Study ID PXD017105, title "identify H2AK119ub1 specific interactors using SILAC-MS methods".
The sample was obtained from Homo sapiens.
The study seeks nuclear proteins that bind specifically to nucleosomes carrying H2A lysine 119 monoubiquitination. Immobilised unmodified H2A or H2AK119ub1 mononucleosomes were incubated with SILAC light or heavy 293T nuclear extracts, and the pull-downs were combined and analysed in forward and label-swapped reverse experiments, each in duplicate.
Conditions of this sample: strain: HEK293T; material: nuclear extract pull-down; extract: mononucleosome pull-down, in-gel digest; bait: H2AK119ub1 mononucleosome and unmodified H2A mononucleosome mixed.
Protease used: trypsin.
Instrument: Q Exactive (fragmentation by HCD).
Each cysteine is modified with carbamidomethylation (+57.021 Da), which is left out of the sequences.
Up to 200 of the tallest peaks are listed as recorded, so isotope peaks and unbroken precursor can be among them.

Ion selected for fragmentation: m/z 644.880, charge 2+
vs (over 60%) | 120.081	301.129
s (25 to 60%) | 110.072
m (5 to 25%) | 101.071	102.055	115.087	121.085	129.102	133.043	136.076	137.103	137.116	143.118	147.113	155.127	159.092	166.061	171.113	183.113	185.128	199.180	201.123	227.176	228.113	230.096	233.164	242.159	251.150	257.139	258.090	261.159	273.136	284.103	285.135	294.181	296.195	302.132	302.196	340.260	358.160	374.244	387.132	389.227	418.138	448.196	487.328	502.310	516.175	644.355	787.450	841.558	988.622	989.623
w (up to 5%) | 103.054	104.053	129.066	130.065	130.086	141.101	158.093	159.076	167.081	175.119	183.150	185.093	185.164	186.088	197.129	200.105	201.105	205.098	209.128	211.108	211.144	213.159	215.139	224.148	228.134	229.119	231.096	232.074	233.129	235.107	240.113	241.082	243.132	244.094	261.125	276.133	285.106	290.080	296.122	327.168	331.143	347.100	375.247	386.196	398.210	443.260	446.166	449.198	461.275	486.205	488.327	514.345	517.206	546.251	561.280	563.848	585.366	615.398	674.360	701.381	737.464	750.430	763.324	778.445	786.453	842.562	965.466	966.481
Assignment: YHFLILLFSK[Label:13C(6)15N(2)] (very strong, 99%)
Theoretical neutral mass: 1287.7471 Da | Bond coverage: 8 of 9 | Source protein: FACT complex subunit SSRP1 (SSRP1, Q08945) | Protein positions: 270-279 | Measured neutral mass: 1287.745 Da | Order not fixed by the main ion series: Y1-H2
Ions assigned: 120.081 = Imm-F, 301.129 = b2, 110.072 = Imm-H, 137.116 = y1-H2O, 155.127 = y1, 273.136 = a2, 448.196 = b3, 389.227 = y3, 242.159 = y2, 136.076 = Imm-Y, 374.244 = int FLI, 261.159 = int FL, 199.180 = int LI-CO, 988.622 = y8, 340.260 = int LIL, 227.176 = int LI, 487.328 = int FLIL, 302.132 = b2 M+1, 502.310 = y4, 989.623 = y8 M+1, 121.085 = Imm-F M+1, 233.164 = int FL-CO, 841.558 = y7, 285.135 = int HF, 787.450 = b6, 257.139 = int HF-CO, 674.360 = b5, 615.398 = y5, 561.280 = b4, 449.198 = b3 M+1, 224.148 = y2-H2O, 488.327 = int FLIL M+1, 461.275 = int LLFS, 842.562 = y7 M+1, 375.247 = int FLI M+1, 235.107 = int FS